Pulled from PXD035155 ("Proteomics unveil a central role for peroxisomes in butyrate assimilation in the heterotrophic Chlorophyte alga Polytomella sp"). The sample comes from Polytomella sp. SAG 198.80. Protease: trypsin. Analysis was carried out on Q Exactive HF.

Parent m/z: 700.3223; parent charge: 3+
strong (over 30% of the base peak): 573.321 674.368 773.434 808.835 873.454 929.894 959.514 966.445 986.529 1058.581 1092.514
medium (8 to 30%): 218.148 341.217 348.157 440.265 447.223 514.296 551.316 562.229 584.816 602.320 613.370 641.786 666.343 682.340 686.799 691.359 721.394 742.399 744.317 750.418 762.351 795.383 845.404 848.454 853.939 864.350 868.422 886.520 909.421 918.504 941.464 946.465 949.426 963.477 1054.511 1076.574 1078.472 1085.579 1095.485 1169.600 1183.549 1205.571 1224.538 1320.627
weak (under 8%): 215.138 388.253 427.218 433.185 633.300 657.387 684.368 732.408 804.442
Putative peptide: SIM[Oxidation]VWEIEEGNEDYAVAK, probability 0.99
Molecular formula: C92H139N21O33S
Share of listed intensity explained: 19%
Precursor neutral mass: 2097.945 Da
Order not fixed by the main ion series: S1-M3, A15-V16, A17-K18
Ion assignments:
- 218.148: y_2
- 388.253: y_4
- 551.316: y_5
- 666.343: y_6
- 795.383: y_7
- 909.421: y_8
- 966.445: y_9
- 1095.485: y_10
- 1224.538: y_11
- 348.157: b_3
- 447.223: b_4
- 633.300: b_5
- 762.351: b_6
- 949.426: y_9-NH3
- 1078.472: y_10-NH3